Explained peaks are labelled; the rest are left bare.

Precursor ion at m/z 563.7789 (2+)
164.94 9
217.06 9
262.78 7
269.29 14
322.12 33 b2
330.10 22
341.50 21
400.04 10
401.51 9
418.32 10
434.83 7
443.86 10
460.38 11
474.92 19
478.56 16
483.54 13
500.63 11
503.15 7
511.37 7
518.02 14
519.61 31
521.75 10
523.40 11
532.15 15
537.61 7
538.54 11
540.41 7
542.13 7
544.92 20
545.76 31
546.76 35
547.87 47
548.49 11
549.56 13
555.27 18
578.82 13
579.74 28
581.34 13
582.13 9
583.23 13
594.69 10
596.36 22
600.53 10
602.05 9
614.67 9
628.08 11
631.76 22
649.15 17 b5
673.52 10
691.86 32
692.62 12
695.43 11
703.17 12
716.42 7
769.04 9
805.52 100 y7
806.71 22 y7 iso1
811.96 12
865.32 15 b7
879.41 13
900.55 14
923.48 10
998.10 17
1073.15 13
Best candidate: FC[+71.0371]IITDTSR, probability 0.95
Modifications: propionamide on C2
Formula: C48H79N13O16S
Monoisotopic mass: 1125.5488 Da
Explained intensity: 18%
Cleavages seen: 3 of 8
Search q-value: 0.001
Protein match: Iron-containing alcohol dehydrogenase (Defa_02480, A0ABQ0E565)
Protein's organism: Desulfovibrio falkowii
Observed mass: 1125.543 Da
Residues whose order the peaks leave open: F1-C2, I3-T5, D6-T7, S8-R9

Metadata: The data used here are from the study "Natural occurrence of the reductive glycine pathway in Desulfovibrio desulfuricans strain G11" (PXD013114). The sample was obtained from Desulfovibrio falkowii. Conditions of this sample: strain: G11 (DSM 7057); material: cells; medium: heterotrophic (acetate/H2/CO2/sulphate); time: late exponential phase. The proteins were cleaved with trypsin. The mass spectrometer used was LTQ Orbitrap, with CID as the fragmentation method. Fragment masses are of low resolution, good to about 0.5 m/z.